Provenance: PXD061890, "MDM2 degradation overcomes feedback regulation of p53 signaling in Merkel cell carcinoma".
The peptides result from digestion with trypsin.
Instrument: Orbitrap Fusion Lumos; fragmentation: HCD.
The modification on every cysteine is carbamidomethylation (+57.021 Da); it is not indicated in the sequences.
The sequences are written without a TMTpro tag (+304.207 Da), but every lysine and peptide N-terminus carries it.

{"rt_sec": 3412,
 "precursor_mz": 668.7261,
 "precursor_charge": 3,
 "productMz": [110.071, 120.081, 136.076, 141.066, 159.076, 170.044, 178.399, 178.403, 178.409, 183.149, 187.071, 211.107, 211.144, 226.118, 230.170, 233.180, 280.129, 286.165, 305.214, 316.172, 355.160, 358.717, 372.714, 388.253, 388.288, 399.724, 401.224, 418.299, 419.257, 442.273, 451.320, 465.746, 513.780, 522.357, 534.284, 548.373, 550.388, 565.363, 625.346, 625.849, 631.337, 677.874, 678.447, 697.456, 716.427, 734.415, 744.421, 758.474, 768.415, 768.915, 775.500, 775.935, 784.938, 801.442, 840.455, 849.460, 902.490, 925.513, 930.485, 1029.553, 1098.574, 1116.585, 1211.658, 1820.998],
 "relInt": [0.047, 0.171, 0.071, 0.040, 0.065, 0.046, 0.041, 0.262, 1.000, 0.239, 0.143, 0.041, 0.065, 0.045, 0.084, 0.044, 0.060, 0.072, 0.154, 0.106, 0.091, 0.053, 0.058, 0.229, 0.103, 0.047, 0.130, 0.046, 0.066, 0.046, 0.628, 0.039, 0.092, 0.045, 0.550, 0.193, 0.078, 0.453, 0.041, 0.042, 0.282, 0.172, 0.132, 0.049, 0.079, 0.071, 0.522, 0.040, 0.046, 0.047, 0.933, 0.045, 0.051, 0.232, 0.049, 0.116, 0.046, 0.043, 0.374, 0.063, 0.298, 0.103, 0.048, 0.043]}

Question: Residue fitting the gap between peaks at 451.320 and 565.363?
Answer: Measured gap 114.043 versus residue mass 114.043: a match to asparagine (N).

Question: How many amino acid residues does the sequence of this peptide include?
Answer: Residue count: 13.

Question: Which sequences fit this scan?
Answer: NDPIGEVSIPLNK - confident, 99%

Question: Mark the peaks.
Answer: {"int GE-CO": 159.076, "int PI-CO": 183.149, "int GE": 187.071, "int PI": 211.144, "tag ion": 305.214, "y4++": 388.253, "b1": 419.257, "y1": 451.320, "b2": 534.284, "y2": 565.363, "b3": 631.337, "y3": 678.447, "a4": 716.427, "b4": 744.421, "y4-NH3": 758.474, "y4": 775.500, "b5": 801.442, "a6": 902.490, "b6": 930.485, "b7": 1029.553, "b8-H2O": 1098.574, "b8": 1116.585, "b9-H2O": 1211.658}